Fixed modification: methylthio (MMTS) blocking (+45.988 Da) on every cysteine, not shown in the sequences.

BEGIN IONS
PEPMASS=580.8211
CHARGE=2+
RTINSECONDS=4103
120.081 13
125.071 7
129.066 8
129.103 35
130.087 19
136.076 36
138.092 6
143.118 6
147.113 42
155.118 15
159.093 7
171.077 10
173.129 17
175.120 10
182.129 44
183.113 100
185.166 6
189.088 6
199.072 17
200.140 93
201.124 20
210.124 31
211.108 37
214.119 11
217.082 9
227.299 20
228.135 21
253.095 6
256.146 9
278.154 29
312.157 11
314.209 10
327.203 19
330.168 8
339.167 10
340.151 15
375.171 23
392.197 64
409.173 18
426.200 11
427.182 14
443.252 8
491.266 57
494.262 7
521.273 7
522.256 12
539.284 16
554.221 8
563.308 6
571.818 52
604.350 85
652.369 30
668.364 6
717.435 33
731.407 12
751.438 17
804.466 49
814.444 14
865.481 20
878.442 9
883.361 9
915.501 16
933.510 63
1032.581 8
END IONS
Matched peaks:
y1+	147.113
y2+	278.154
y3+	392.197
y4+	491.266
y5+	604.350
y6+	717.435
y7+	804.466
y8+	933.510
y9+	1032.581
b2+	228.135
y1-H2O+	129.103
y1-NH3+	130.087
y3-NH3+	375.171
y8-H2O+	915.501
b2-H2O+	210.124
b2-NH3+	211.108
b3-H2O+	339.167
b3-NH3+	340.151
b4-H2O+	426.200
b4-NH3+	427.182
b5-H2O+	539.284
b6-H2O+	652.369
b7-H2O+	751.438
b8-H2O+	865.481
a2+	200.140
prec-H2O++	571.818
int(SI-CO)	173.129
int(SI-H2O)	183.113
int(ES-CO)	189.088
int(ES-H2O)	199.072
int(SI)	201.124
int(VN)	214.119
int(ES)	217.082
int(ESI-H2O)	312.157
int(SIL)	314.209
int(LVN)	327.203
int(ESI)	330.168
int(ESIL)	443.252
Ranking:
1. QVESILVNMK (prob. 99%)
PTMs: none
Chemical formula: C50H89N13O16S
Share of listed intensity explained: 78%
Cleavages seen: 9 of 9
Precursor neutral mass: 1159.628 Da

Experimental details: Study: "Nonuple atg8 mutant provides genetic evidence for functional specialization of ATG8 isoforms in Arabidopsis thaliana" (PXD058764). The material is from Arabidopsis thaliana. Recorded for this sample: strain: Col-0; material: seedlings, 7-day-old; extract: streptavidin pull-down of biotinylated proteins, on-bead trypsin digest. Peptides were produced with trypsin as the protease. Instrument = Orbitrap Exploris 480; fragmentation = HCD.